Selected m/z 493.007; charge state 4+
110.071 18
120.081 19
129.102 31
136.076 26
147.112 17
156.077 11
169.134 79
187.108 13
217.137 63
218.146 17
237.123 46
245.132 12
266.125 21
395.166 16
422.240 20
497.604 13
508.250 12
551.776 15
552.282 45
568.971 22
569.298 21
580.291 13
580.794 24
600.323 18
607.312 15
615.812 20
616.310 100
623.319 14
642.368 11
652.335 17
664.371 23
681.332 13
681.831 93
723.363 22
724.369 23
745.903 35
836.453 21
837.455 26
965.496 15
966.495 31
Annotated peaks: y1-18 129.102, Imm-Y 136.076, y1 147.112, a2 237.123, y12^3 497.604, y14^3 568.971, y10^2 600.323, y15^3 623.319, y5 642.368, y11^2 664.371, y12^2 745.903
Best match: TYDVYKDDTLLNRQPK
Assignment confidence: 90%
Mods: none
Molecular formula: C87H137N23O29
Bonds covered: 7 of 15
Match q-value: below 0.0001
Likely interfering peptide: LMAGHELATEGFAK (3+, m/z 492.25): b2 245.132, y4 422.240, y7 723.363, y8 836.453, y9 965.496

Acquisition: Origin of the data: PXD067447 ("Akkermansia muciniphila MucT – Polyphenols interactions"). This one is from Akkermansia muciniphila ATCC BAA-835. Digestion enzyme: trypsin. These are HCD spectra acquired on Orbitrap Exploris 480.